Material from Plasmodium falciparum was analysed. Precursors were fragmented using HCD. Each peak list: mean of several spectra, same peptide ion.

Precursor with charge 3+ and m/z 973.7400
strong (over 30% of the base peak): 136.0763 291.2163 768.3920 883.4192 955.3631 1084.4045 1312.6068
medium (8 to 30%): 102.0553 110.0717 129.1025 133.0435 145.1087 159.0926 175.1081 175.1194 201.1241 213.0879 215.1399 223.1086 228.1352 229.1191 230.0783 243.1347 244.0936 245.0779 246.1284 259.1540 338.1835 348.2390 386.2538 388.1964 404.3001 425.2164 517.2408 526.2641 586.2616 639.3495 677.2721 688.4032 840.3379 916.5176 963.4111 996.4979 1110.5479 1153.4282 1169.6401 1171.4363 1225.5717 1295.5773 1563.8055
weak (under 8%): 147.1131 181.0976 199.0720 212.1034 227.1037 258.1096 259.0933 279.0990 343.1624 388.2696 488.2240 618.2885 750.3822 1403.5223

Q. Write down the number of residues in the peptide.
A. It has 22 residues.

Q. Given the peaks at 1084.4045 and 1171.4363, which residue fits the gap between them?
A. With a residue mass of 87.0320, serine (S) matches the gap of 87.0318.

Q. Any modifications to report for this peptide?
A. Yes. Mods: an iTRAQ 4-plex tag on the N-terminus, carbamidomethylation on C4 and carbamidomethylation on C10.

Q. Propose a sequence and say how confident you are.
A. [iTRAQ4plex]-NEEC[Carbamidomethyl]YDESYC[Carbamidomethyl]ISDNLDEITSYR (almost certain)

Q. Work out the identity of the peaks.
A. 102.0553: imm(E), 133.0435: imm(C(cam)), 136.0763: imm(Y), 145.1087: tag ion, 175.1194: y1, 201.1241: int(IS), 215.1399: int(IT), 228.1352: int(NL), 229.1191: int(LD), 230.0783: int(DN), 243.1347: int(EI), 245.0779: int(DE), 259.0933: int(EE), 259.1540: b1, 279.0990: int(YD), 338.1835: y2, 343.1624: int(DNL), 388.1964: b2, 425.2164: y3, 517.2408: b3, 526.2641: y4, 639.3495: y5, 677.2721: b4, 750.3822: y6-H2O, 768.3920: y6, 840.3379: b5, 883.4192: y7, 955.3631: b6, 996.4979: y8, 1084.4045: b7, 1110.5479: y9, 1153.4282: b8-H2O, 1171.4363: b8, 1225.5717: y10, 1295.5773: y11-NH3, 1312.6068: y11

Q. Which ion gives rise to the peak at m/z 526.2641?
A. m/z 526.2641 is assigned as y4, that is, the last 4 residues (TSYR), charge 1+.

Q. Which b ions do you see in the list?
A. b1, b2, b3, b4, b5, b6, b7 and b8.

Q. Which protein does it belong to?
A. Divalent metal transporter 1 (FVRT1, Q8I3M7), residues 199 to 220.

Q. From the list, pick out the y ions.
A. y1, y2, y3, y4, y5, y6, y7, y8, y9, y10 and y11.